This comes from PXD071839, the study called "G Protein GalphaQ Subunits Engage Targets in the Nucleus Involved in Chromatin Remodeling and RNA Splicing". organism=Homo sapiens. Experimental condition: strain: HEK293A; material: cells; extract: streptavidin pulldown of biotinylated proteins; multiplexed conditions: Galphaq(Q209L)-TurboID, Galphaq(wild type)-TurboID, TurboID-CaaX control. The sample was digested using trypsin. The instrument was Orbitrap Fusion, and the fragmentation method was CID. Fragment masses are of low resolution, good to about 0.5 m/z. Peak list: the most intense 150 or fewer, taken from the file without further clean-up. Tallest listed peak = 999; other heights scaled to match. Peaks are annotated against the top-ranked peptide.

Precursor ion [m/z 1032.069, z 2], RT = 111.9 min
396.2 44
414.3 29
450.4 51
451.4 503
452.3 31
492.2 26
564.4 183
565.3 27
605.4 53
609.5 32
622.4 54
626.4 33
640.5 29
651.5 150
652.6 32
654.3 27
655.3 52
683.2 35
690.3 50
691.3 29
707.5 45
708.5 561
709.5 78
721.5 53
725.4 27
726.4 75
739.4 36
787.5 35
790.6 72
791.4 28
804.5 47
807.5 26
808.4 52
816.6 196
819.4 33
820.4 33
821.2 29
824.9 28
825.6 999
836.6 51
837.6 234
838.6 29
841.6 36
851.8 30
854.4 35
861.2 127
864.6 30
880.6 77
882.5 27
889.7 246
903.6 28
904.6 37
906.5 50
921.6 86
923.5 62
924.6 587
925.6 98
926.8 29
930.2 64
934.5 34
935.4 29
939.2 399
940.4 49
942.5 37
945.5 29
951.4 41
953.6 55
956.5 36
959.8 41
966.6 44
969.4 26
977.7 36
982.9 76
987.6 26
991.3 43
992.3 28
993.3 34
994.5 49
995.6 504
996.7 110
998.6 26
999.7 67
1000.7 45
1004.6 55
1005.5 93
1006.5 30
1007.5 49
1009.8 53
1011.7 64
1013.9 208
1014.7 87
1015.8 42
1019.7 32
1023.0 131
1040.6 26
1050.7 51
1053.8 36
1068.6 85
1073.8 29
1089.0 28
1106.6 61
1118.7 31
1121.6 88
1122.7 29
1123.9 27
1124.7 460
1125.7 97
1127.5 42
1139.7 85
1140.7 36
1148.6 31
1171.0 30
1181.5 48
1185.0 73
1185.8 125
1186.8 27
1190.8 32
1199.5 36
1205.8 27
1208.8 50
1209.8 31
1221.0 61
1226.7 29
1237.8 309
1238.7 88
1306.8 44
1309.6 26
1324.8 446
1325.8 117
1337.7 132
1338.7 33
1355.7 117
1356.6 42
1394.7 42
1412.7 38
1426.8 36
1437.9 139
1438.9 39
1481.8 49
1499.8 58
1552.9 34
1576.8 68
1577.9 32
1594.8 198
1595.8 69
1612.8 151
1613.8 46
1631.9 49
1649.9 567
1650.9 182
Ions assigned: 396.2 is b5-H2O+, 414.3 is b5+, 451.4 is y1+, 452.3 is y1+ iso1, 564.4 is y2+, 565.3 is y2+ iso1, 626.4 is b7+, 651.5 is y3+, 652.6 is y3+ iso1, 708.5 is y4+, 709.5 is y4+ iso1, 721.5 is b8-H2O+, 739.4 is b8+, 816.6 is y13-H2O++, 825.6 is y13++, 837.6 is y5+, 838.6 is y5+ iso1, 861.2 is y14++, 889.7 is y15++, 921.6 is b10-H2O+, 924.6 is y6+, 925.6 is y6+ iso1, 939.2 is y16++, 995.6 is y7+, 996.7 is y7+ iso1, 1023.0 is parent-H2O++, 1068.6 is b11+, 1121.6 is b12-H2O+, 1122.7 is b12-H2O+ iso1, 1124.7 is y8+, 1125.7 is y8+ iso1, 1139.7 is b12+, 1140.7 is b12+ iso1, 1226.7 is b13+, 1237.8 is y9+, 1238.7 is y9+ iso1, 1306.8 is y10-H2O+, 1324.8 is y10+, 1325.8 is y10+ iso1, 1337.7 is b14-H2O+, 1338.7 is b14-H2O+ iso1, 1355.7 is b14+, 1356.6 is b14+ iso1, 1394.7 is b15-H2O+, 1412.7 is b15+, 1437.9 is y11+, 1438.9 is y11+ iso1, 1481.8 is b16-H2O+, 1499.8 is b16+, 1552.9 is y12+, 1594.8 is b17-H2O+, 1595.8 is b17-H2O+ iso1, 1612.8 is b17+, 1613.8 is b17+ iso1, 1649.9 is y13+, 1650.9 is y13+ iso1
Candidates: {"VSVGAPDLSLEASEGSIK(+304.21)": "99%"}
Formula: C83[13C]7H152N20[15N]2O32; Calculated mass: 2062.1119 Da; Matched intensity: 69%; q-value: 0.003; Measured neutral mass: 2062.123 Da; Order not fixed by the main ion series: V1-S2